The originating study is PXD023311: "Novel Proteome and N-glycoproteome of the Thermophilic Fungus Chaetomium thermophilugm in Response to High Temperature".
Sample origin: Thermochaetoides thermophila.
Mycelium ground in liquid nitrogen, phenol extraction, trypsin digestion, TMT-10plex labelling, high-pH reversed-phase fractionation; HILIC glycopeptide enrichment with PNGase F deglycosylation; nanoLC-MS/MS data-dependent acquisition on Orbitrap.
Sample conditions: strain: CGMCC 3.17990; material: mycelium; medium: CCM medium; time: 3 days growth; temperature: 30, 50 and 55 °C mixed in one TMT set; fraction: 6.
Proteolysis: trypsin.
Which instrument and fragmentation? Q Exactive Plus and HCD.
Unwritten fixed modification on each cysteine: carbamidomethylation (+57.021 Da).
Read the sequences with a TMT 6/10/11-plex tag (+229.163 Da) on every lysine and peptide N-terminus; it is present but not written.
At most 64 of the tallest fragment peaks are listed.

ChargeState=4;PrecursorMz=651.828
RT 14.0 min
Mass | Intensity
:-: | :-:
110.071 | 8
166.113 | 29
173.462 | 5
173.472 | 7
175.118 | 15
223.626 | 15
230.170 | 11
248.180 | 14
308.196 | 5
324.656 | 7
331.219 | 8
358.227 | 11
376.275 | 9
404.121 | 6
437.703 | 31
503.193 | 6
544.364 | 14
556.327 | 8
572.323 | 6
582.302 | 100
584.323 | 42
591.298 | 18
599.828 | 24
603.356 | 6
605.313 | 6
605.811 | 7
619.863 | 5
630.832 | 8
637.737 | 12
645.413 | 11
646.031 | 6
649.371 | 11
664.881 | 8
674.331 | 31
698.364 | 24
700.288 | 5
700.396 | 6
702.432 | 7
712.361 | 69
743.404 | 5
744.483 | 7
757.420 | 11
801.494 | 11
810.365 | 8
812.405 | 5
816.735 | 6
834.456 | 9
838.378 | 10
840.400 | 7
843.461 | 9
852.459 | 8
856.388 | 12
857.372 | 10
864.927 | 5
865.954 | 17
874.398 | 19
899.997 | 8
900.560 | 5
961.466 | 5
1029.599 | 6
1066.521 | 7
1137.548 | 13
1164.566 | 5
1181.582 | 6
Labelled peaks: 166.113 [y2++]; 175.118 [y1]; 223.626 [y3++]; 230.170 [cleaved tag]; 308.196 [internal PPL]; 324.656 [y5++]; 331.219 [y2]; 358.227 [b2]; 437.703 [y7++]; 556.327 [a4]; 582.302 [b9++]; 584.323 [b4]; 591.298 [y10++]; 630.832 [b10++]; 674.331 [y17+++]; 700.288 [internal PESDDR]; 712.361 [b11++]; 856.388 [y7-H2O]; 857.372 [y7-NH3]; 865.954 [b14++]; 874.398 [y7]; 1066.521 [y9-H2O]; 1137.548 [b19++]; 1164.566 [y10-NH3]; 1181.582 [y10]
First choice: GAPEPPRDNPYPPLPESDDRR (0.99)
Mods: only the fixed ones
Theoretical neutral mass: 2603.2931 Da
Intensity explained: 60%
Source protein: Zn(2)-C6 fungal-type domain-containing protein (CTHT_0011610, G0S0X8)
Residues: 8-28
Species: Chaetomium thermophilum
Neutral mass: 2603.283 Da
Residues the ladder does not order: G1-A2, P3-E4, P5-N9, P12-L14, P15-E16, S17-D18